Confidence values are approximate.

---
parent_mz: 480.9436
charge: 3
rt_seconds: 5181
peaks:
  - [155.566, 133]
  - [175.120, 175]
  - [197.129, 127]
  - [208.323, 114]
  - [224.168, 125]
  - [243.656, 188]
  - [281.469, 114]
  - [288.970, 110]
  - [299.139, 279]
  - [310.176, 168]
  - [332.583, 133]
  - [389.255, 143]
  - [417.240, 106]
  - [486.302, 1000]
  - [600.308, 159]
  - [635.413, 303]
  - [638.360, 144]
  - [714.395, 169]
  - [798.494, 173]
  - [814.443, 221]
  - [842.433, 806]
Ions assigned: 175.120 [y(1)]; 389.255 [y(3)]; 486.302 [y(4)]; 243.656 [y(4)^2]; 600.308 [b(5)]; 842.433 [b(7)]; 814.443 [a(7)]
Top candidate: SQRVELEIPTIR
Confidence in the match: 90%
PTMs: none
Share of listed intensity explained: 55%
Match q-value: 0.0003
Species: Mus musculus

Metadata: The sample was obtained from Mus musculus. Digestion of the proteins employed trypsin. Mass spectrometer Orbitrap Exploris 480, fragmentation HCD.